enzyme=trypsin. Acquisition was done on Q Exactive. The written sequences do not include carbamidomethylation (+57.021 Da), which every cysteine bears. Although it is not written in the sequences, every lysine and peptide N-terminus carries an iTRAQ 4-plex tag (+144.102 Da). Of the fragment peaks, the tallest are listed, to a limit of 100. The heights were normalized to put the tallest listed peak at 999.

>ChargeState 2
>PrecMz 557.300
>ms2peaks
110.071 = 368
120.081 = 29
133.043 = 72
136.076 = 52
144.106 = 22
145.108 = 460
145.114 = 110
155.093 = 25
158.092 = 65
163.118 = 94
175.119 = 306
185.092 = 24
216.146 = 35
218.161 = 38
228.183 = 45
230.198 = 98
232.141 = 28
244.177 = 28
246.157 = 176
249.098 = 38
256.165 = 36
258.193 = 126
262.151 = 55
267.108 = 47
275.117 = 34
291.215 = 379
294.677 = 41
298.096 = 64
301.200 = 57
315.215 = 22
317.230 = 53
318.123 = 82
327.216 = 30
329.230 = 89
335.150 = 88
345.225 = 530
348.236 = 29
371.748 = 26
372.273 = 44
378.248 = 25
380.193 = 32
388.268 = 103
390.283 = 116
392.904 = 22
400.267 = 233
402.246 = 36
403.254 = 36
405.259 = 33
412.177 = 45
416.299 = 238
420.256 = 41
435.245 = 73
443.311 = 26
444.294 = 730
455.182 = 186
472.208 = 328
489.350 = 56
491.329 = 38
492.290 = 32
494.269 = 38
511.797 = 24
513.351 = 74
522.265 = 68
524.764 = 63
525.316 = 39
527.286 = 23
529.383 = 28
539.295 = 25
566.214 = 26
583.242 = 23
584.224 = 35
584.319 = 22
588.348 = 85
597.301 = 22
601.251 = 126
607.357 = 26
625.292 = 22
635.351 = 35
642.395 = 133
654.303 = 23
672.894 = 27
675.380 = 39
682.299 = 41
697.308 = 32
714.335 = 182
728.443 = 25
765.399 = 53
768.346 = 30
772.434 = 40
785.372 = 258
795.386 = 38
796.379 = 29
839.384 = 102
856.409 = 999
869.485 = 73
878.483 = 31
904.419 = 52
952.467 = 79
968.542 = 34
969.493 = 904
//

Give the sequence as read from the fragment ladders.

Precursor m/z 557.300, charge 2+, neutral mass 1112.585 Da.

y ladder as read from the C-terminus, with water plus a proton (19.018) as the base:
y1 175.119: +156.101 = R
y2 335.150: +160.031 = C(+57.02)
y3 472.208: +137.058 = H
y4 601.251: +129.043 = E
y5 714.335: +113.084 = L/I
y6 785.372: +71.037 = A
y7 856.409: +71.037 = A
From the final y ion to the whole peptide (MH+): 257.18 = L/I with the terminal +144.10

Start at 1.007 (a proton) and follow the b series from the N-terminus:
b1 258.193: +257.186 = L/I with the terminal +144.10
b2 329.230: +71.037 = A
b3 400.267: +71.037 = A
b4 513.351: +113.084 = L/I
b5 642.395: +129.044 = E
Taking water and the last b ion from MH+ leaves 453.19 = a gap (residues unknown)

Calculated mass 1112.588 Da; matched peptide IAALEHCR. The masses do not tell L from I, so that choice is not read from the ladders.

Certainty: 99%
Assignments: 175.119 = y1, 335.150 = y2, 472.208 = y3, 601.251 = y4, 714.335 = y5, 785.372 = y6, 856.409 = y7, 258.193 = b1, 329.230 = b2, 400.267 = b3, 513.351 = b4, 642.395 = b5, 158.092 = y1-NH3, 318.123 = y2-NH3, 455.182 = y3-NH3, 583.242 = y4-H2O, 584.224 = y4-NH3, 697.308 = y5-NH3, 768.346 = y6-NH3, 839.384 = y7-NH3, 230.198 = a1, 372.273 = a3, 256.165 = AAL internal, 380.193 = LEH internal, 110.071 = imm H, 133.043 = imm C(cam), 145.108 = whole tag